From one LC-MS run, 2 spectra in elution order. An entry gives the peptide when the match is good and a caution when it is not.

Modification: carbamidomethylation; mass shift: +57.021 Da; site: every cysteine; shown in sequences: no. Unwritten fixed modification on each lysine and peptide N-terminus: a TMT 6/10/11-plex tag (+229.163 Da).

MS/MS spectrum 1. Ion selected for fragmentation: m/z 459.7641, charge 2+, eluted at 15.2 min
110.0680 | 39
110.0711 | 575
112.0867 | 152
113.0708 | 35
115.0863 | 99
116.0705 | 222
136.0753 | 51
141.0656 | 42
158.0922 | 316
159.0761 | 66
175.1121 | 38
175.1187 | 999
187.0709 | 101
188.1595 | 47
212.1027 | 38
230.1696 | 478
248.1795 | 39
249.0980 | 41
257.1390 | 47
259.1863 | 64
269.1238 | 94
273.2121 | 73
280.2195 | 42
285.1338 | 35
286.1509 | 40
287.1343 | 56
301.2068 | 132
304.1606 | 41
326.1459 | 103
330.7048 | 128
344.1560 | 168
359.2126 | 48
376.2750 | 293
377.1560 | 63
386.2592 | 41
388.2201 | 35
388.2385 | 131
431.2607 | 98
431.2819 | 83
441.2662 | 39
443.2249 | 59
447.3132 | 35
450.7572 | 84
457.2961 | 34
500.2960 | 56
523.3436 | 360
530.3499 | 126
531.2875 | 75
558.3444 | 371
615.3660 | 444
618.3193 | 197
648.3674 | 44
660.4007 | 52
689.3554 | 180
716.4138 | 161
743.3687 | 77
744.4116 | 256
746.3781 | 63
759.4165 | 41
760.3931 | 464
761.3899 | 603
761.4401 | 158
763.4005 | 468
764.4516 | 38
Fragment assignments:
175.1187 → y1
304.1606 → y2
531.2875 → y5
618.3193 → y6
301.2068 → b1
388.2385 → b2
558.3444 → b4
615.3660 → b5
744.4116 → b6
158.0922 → y1-NH3
286.1509 → y2-H2O
287.1343 → y2-NH3
344.1560 → y3-NH3
443.2249 → y4-NH3
257.1390 → y5-H2O++
441.2662 → b3-H2O
273.2121 → a1
431.2819 → a3
530.3499 → a4
716.4138 → a6
450.7572 → prec-H2O++
112.0867 → immonium R-NH3
230.1696 → tag ion
Top candidate: ASAVGER (0.45)

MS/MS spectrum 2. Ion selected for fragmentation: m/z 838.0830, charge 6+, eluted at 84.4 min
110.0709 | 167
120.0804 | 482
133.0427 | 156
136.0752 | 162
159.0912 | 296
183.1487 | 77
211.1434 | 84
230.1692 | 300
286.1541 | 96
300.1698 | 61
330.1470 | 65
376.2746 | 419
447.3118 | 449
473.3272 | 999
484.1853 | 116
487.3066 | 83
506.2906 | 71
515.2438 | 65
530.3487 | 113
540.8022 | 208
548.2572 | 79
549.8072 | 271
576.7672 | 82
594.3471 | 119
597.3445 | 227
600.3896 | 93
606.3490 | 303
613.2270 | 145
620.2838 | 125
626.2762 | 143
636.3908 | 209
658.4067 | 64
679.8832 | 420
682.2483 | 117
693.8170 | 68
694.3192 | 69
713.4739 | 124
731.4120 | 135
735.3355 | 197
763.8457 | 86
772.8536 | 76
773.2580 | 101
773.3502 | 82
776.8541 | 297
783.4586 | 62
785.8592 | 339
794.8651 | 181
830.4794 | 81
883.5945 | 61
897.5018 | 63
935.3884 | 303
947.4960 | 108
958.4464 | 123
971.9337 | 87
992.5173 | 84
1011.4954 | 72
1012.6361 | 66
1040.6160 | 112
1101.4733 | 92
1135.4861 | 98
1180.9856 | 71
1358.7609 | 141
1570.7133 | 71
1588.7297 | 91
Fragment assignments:
376.2746 → y1
447.3118 → y2
594.3471 → y3
1011.4954 → y7
958.4464 → b5
548.2572 → b6++
576.7672 → b7++
620.2838 → b8++
693.8170 → b9++
1588.7297 → b11
794.8651 → b11++
971.9337 → b14++
1180.9856 → b17++
530.3487 → y3-CH4SO
658.4067 → y4-CH4SO
947.4960 → y7-CH4SO
735.3355 → b10-H2O++
1570.7133 → b11-H2O
785.8592 → b11-H2O++
330.1470 → int(PMT)
484.1853 → int(PPCE)
600.3896 → int(LKE)
613.2270 → int(PPCEE)
713.4739 → int(LLKE)
773.2580 → int(PPCEEC)
110.0709 → immonium H
120.0804 → immonium F
133.0427 → immonium C(cam)
136.0752 → immonium Y
159.0912 → immonium W
230.1692 → tag ion
694.3192 → b9++ iso1
Top candidate: DYWTYHGSFTTPPCEECIVWLLLKEPMTVSSDQM[+15.9949]AK (0.90)

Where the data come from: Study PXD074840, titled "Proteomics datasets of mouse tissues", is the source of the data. Taxonomy: Mus musculus. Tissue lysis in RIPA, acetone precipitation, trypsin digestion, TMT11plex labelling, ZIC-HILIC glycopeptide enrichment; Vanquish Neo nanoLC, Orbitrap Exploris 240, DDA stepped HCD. Recorded for this sample: strain: C57BL/6N; sex: male and female mixed in TMT set. Protease used: trypsin. Mass spectrometer: Orbitrap Exploris 240. Fragmentation method: HCD.